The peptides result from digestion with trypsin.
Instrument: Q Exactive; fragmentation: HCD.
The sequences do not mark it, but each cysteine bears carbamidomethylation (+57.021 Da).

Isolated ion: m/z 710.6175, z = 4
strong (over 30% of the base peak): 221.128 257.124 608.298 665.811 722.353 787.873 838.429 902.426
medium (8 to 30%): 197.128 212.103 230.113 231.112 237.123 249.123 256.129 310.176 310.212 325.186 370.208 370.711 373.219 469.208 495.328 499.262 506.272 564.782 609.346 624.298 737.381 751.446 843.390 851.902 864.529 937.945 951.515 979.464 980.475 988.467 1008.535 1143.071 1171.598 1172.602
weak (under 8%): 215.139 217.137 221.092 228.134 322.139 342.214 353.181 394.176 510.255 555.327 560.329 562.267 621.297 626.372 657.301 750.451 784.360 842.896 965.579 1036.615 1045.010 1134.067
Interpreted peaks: y3 +PTR = 373.219, y5 +PR = 626.372, y6++ +N = 370.711, y8++ +QE = 499.262, y9++ +M = 564.782, y10++ +S = 608.298, y11++ +D = 665.811, y12++ +L = 722.353, y13++ +M = 787.873, y14++ +Q = 851.902, y15++ +T = 902.426, y16++ +A = 937.945, y17++ +T = 988.467, y18++ +I = 1045.010, y20++ +PV = 1143.071, b3 +ANA = 257.124, b4 +L = 370.208, b6 +GK = 555.327, b8 +PV = 751.446, b9 +I = 864.529, b10 +T = 965.579, b11 +A = 1036.615, y5-NH3 = 609.346, y11-NH3++ = 657.301, y14-H2O++ = 842.896, y14-NH3++ = 843.390, y17-H2O++ = 979.464, y20-H2O++ = 1134.067, b4-NH3 = 353.181, b12-H2O++ = 560.329, a4 = 342.214, int PV = 197.128, int NP = 212.103, int IT = 215.139, int TQ = 230.113, int PVI = 310.212
Ranking:
* ANALGKPVITATQMLDSMQENPRPTR (0.99)
Molecular formula: C119H203N37O39S2 | Calculated monoisotopic mass: 2838.4480 Da | Mass error: -2.5 ppm | Cleavages seen: 17 of 25 | Measured neutral mass: 2838.441 Da | Residues whose order the peaks leave open: A1-A3, G5-K6, P7-V8, Q19-E20, P22-R23, P24-R26